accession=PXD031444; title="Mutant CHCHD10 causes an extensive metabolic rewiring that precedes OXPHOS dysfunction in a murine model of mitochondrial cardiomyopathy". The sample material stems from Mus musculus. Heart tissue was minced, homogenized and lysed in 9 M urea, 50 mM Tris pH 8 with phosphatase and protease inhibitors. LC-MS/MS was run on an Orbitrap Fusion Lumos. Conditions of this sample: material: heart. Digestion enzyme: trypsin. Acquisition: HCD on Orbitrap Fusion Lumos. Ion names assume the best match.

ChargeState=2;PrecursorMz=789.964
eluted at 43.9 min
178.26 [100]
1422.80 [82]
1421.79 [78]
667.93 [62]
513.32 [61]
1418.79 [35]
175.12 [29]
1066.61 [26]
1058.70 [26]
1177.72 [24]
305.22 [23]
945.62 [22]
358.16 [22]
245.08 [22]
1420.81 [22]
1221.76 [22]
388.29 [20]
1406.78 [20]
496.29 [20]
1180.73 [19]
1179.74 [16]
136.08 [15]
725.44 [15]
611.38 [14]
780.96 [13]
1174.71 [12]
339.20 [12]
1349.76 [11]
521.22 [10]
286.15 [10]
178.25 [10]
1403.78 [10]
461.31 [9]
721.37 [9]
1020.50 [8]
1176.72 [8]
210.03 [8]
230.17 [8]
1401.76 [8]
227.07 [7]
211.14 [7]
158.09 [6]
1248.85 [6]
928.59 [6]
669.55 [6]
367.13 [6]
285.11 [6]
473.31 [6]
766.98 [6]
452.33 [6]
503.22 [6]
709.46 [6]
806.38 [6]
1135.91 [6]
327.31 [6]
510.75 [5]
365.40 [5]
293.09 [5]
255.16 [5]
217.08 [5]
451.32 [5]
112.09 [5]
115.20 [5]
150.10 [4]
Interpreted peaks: 175.12 y(1), 513.32 y(4), 945.62 y(5), 473.31 y(5)^2+, 1058.70 y(6), 1221.76 y(7), 611.38 y(7)^2+, 667.93 y(8)^2+, 725.44 y(9)^2+, 245.08 b(2), 358.16 b(3), 521.22 b(4), 1066.61 b(6), 158.09 y(1)-NH3, 286.15 y(2)-NH3, 496.29 y(4)-NH3, 928.59 y(5)-NH3, 227.07 b(2)-H2O, 503.22 b(4)-H2O, 217.08 a(2), 780.96 prec-H2O^2+, 339.20 int PIQ, 709.46 int YLK(tmtpro), 112.09 imm(R-NH3), 136.08 imm(Y), 305.22 tag ion
Top hit: EDLYLK(tmtpro)PIQR
ID confidence: 99%
Molecular formula: C66[13C]7H120N16[15N]2O20 | Matched intensity: 43% | Bond coverage: 7 of 9 | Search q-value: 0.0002 | Protein's organism: Mus musculus | Observed mass: 1577.913 Da